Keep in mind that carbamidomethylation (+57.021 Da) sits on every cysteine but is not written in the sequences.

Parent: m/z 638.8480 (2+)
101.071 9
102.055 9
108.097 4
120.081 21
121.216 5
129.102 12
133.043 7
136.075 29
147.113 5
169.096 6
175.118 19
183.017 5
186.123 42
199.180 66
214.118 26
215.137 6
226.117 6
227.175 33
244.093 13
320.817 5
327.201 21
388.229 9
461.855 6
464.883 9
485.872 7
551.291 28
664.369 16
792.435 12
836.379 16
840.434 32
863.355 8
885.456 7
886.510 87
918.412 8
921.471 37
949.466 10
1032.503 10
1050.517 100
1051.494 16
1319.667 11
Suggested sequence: IIEEQLYNVR
Assignment confidence: near certain, 99%
Elemental formula: C57H93N15O18
Theoretical neutral mass: 1275.6823 Da
Error: -0.7 ppm
Intensity explained: 57%
Bond coverage: 7 of 9
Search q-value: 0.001
Precursor neutral mass: 1275.681 Da
Order taken from the database: N8-V9
Identified fragments:
101.071 9 immonium Q
102.055 9 immonium E
108.097 4 none
120.081 21 none
121.216 5 none
129.102 12 none
133.043 7 none
136.075 29 immonium Y
147.113 5 none
169.096 6 none
175.118 19 y1
183.017 5 none
186.123 42 internal NV-CO
199.180 66 a2
214.118 26 internal NV
215.137 6 none
226.117 6 none
227.175 33 b2
244.093 13 none
320.817 5 none
327.201 21 none
388.229 9 y3
461.855 6 none
464.883 9 none
485.872 7 none
551.291 28 y4
664.369 16 y5
792.435 12 y6
836.379 16 none
840.434 32 none
863.355 8 none
885.456 7 none
886.510 87 none
918.412 8 none
921.471 37 y7
949.466 10 none
1032.503 10 y8-H2O
1050.517 100 y8
1051.494 16 none
1319.667 11 none

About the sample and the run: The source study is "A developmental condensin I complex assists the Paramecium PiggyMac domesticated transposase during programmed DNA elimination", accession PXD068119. Sampled organism(s): Paramecium tetraurelia. Enzyme: trypsin. The peptides were measured on timsTOF Pro 2.